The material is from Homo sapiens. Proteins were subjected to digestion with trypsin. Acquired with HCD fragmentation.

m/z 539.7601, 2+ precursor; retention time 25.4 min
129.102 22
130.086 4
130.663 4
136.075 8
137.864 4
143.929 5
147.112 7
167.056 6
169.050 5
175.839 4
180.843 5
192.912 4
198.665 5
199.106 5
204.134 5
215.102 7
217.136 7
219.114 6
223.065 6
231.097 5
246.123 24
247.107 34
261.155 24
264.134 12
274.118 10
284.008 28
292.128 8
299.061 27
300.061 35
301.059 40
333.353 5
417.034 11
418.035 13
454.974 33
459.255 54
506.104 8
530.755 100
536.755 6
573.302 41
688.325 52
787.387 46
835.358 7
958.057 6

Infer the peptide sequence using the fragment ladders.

The precursor, m/z 539.7601 with charge state 2+, has neutral mass 1077.506 Da.

Series: y; read from: C-terminus; start: water plus a proton (19.018):
y1 147.112: +128.094 = K
y2 204.134: +57.022 = G
y3 261.155: +57.021 = G
y5 459.255: +198.100 = a gap consistent with P + T
y6 573.302: +114.047 = N
y7 688.325: +115.023 = D
y8 787.387: +99.062 = V
Delta mass, final y ion to intact peptide (MH+): 291.13 = a gap consistent with Q + Y

Sequence with mass gaps: [291.13 Da]VDN[198.100 Da]GGK.

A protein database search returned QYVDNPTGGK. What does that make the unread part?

The gap of 291.13 is QY, calculated 291.122.
The gap of 198.100 is PT, calculated 198.100.
Its calculated mass is 1077.509 Da, and the precursor gives 1077.506.

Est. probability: 99%
Annotated peaks:
y1-18 129.102
y1-17 130.086
Imm-Y 136.075
y1 147.112
internal-PT 199.106
y2 204.134
internal-VD 215.102
y3 261.155
a2 264.134
b2-18 274.118
b2 292.128
y5 459.255
parent-18^2 530.755
y6 573.302
y7 688.325
y8 787.387